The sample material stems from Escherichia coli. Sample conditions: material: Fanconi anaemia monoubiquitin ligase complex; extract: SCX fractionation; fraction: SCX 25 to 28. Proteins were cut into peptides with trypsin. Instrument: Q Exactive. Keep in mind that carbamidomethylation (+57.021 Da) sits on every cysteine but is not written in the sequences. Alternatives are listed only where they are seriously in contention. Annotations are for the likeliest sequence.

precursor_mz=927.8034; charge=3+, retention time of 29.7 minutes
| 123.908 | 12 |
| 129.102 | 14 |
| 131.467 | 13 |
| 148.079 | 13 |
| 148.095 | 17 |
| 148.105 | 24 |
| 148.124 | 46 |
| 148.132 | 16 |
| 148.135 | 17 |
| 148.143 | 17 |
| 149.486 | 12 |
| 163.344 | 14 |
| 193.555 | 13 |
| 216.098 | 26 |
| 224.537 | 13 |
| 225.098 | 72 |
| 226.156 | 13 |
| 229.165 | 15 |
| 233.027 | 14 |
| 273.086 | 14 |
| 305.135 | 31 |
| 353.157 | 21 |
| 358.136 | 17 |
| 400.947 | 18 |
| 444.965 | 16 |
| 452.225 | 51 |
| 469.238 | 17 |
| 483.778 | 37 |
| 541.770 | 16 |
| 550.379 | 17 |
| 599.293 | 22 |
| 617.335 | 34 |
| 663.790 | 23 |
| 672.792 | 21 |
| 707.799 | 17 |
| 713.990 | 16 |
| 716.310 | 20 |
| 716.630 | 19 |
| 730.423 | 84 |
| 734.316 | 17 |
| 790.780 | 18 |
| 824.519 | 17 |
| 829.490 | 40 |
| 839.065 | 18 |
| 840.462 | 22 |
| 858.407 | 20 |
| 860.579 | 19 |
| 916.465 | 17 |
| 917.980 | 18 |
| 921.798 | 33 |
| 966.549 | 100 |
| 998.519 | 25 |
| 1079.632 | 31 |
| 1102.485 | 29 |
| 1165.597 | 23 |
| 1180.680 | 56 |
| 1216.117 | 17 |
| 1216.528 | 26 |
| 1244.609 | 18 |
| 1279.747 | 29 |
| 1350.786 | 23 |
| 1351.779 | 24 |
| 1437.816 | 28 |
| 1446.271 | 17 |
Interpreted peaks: 129.102 y1-H2O+; 216.098 int(SQ); 225.098 b2+; 353.157 b3+; 358.136 int(DNQ); 452.225 b4+; 483.778 y8++; 599.293 b5+; 617.335 y5+; 663.790 b12-H2O++; 672.792 b12++; 707.799 b13-NH3++; 716.310 b13++; 730.423 y6+; 829.490 y7+; 840.462 y15++; 858.407 b8+; 921.798 parent-H2O+++; 966.549 y8+; 1079.632 y9+; 1102.485 b10+; 1165.597 y21++; 1180.680 y10+; 1216.528 b11+; 1279.747 y11+; 1350.786 y12+; 1351.779 y12+ isotope; 1437.816 y13+
Best candidate: HSQVFSTAEDNQSAVTIHVLQGERK [99%]
PTMs: none
Backbone bonds with an ion: 16 of 24
Source protein: Chaperone protein DnaK (dnaK, P0A6Z0)
Organism: Escherichia coli
Order not fixed by the main ion series: H1-S2, S6-A8, E9-D10, Q21-K25